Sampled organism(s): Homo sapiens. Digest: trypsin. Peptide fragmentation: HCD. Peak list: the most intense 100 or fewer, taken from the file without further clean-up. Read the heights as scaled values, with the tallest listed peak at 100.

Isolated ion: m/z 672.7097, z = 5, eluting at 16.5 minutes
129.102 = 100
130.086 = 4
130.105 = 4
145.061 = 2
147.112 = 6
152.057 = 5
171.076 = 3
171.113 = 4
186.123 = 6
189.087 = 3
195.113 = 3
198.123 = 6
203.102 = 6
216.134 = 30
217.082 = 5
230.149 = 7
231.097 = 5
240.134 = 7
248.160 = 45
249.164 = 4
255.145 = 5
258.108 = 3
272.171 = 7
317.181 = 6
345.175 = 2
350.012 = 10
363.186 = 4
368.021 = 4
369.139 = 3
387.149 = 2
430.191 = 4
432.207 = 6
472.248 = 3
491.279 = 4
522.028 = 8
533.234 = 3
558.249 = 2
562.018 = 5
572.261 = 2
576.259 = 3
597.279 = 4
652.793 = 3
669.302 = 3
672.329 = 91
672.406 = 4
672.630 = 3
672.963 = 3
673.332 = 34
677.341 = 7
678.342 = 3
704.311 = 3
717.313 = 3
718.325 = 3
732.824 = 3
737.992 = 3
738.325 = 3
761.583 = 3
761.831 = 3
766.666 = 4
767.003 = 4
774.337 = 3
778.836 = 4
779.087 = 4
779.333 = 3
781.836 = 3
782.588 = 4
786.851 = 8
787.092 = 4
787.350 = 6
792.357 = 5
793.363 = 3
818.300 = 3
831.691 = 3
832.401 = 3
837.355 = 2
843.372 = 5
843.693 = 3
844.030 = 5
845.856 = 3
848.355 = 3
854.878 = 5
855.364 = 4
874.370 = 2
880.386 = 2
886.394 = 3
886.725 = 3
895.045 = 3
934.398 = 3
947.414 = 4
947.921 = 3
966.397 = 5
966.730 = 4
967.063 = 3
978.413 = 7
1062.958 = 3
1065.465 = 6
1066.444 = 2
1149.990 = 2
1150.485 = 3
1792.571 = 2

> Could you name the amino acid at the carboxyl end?
The residue is lysine (K).

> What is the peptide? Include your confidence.
#1 SKTDGSQKTESSTEGKEQEEKSGEDGEKDTK: 99%

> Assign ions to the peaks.
129.102 y1-H2O | 130.086 y1-NH3 | 130.105 y1-H2O iso1 | 147.112 y1 | 198.123 b2-H2O | 216.134 b2 | 230.149 y2-H2O | 248.160 y2 | 249.164 y2 iso1 | 317.181 b3 | 345.175 y3-H2O | 363.186 y3 | 369.139 EQE-H2O internal | 387.149 EQE internal | 430.191 DGEK internal | 432.207 b4 | 491.279 y4 | 533.234 y10 2+ | 558.249 b6-H2O | 576.259 b6 | 597.279 y11 2+ | 652.793 y12-H2O 2+ | 669.302 b13 2+ | 677.341 y6 | 678.342 y6 iso1 | 704.311 b7 | 717.313 y13-H2O 2+ | 766.666 y21 3+ | 767.003 y21 3+ iso1 | 781.836 y14-NH3 2+ | 792.357 y7 | 793.363 y7 iso1 | 832.401 b8 | 843.372 y23 3+ | 845.856 y15-H2O 2+ | 854.878 y15 2+ | 895.045 b25 3+ | 947.414 y17 2+ | 947.921 y17 2+ iso1 | 978.413 y9 | 1065.465 y10

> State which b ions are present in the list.
b2, b3, b4, b6, b7, b8, b13 and b25.

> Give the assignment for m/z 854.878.
The signal at m/z 854.878 corresponds to y15 2+, namely the last 15 residues (EQEEKSGEDGEKDTK), charge 2+.